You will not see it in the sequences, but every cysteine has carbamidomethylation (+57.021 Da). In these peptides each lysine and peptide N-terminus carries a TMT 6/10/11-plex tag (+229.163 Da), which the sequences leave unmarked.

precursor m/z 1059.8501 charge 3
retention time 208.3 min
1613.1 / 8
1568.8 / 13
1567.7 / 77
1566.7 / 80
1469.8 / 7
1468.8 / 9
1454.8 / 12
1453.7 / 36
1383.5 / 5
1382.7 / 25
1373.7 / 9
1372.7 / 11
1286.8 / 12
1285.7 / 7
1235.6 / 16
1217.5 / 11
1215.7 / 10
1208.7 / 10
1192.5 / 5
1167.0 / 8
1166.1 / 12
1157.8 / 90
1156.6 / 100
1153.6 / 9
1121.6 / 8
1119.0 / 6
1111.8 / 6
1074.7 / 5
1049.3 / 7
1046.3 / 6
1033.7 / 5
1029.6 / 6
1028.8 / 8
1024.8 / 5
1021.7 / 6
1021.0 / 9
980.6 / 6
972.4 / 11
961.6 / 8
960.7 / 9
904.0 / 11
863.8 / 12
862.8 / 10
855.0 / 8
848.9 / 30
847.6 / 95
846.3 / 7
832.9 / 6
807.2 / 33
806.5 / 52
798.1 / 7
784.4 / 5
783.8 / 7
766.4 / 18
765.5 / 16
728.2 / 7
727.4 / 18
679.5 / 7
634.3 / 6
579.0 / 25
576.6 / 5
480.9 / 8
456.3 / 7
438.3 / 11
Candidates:
- GS(+79.97)GS(+79.97)VDETLFALPAASEPVIPSSAEK: 75%
- GS(+79.97)GSVDET(+79.97)LFALPAASEPVIPSSAEK: 10%
- GSGS(+79.97)VDET(+79.97)LFALPAASEPVIPSSAEK: 10%
These differ only in where the modification sits.
Protein: Reticulon-4 (Rtn4, Q99P72)
Observed mass: 3176.528 Da
Interpreted peaks (first sequence): y(7)^2 480.9, y(3) 576.6, y(9)^2 579.0, b(5)-H3PO4 679.5, b(11)^2 727.4, y(14)^2 806.5, y(6) 847.6, y(7) 960.7, y(17)^2 972.4, y(18)^2 1028.8, y(9) 1156.6, y(9)+i 1157.8, b(9)-H2O 1217.5, b(9) 1235.6, y(11) 1372.7, y(11)+i 1373.7, b(10) 1382.7, b(10)+i 1383.5, b(11) 1453.7, b(11)+i 1454.8, b(12)-H3PO4 1468.8, b(12)-H3PO4+i 1469.8, b(12) 1566.7, b(12)+i 1567.7

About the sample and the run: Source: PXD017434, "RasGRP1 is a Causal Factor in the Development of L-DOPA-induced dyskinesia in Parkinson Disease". The sample comes from Mus musculus. The protein sample was treated with trypsin for digestion. These are CID spectra acquired on Orbitrap Fusion. MS2 resolution: low (0.5 m/z tolerance).